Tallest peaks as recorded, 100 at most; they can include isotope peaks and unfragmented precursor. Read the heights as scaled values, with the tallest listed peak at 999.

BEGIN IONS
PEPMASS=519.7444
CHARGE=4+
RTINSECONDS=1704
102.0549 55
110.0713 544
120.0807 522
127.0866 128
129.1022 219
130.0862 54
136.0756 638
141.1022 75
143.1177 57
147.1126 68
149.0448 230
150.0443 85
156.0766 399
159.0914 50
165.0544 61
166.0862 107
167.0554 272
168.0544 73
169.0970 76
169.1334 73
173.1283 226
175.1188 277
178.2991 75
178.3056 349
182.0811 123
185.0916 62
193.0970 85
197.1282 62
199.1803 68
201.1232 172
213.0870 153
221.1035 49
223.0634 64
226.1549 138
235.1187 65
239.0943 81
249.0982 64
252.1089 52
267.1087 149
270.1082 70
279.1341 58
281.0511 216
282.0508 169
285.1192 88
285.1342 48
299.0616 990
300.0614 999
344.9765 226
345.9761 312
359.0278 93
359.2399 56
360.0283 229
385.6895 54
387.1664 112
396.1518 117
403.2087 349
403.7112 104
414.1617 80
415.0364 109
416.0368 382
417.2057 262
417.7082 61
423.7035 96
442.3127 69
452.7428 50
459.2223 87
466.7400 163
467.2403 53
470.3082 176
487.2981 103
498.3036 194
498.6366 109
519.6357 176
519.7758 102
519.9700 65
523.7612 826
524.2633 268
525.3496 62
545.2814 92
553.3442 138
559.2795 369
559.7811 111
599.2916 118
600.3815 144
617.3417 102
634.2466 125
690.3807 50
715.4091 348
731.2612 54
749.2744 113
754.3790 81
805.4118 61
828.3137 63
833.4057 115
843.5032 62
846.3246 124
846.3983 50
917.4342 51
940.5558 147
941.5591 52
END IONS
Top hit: SLFHNPHVNALPDGYEEH, very strong, 99%
PTMs: none | Precursor error: -0.6 ppm | Explained intensity: 36% | Bond coverage: 12 of 17 | From protein: Cytochrome c oxidase subunit (O3P69_009251, A0AAW0T9K8) | Position in protein: 87-104 | Neutral mass: 2074.948 Da | Stretches of unproven order: S1-L2, F3-N5, P6-H7, G14-Y15
Annotated peaks: 102.0549 imm. E, 110.0713 imm. H, 120.0807 imm. F, 136.0756 imm. Y, 156.0766 y1, 173.1283 a2, 201.1232 b2, 267.1087 y2-18, 270.1082 int PDG, 285.1192 y2, 396.1518 y3-18, 414.1617 y3, 417.2057 b7^2, 417.7082 b7^2 M+1, 466.7400 b8^2, 467.2403 b8^2 M+1, 523.7612 b9^2, 524.2633 b9^2 M+1, 559.2795 b10^2, 559.7811 b10^2 M+1, 599.2916 b5, 634.2466 y5, 731.2612 y6-18, 749.2744 y6, 805.4118 a7, 828.3137 y7-18, 833.4057 b7, 846.3246 y7

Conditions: The biological source of the sample is Scylla paramamosain. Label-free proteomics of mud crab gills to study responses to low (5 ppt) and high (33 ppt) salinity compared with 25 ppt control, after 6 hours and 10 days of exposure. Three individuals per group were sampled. enzyme=trypsin. Instrument used: Orbitrap Fusion Lumos. Fragmentation used: HCD.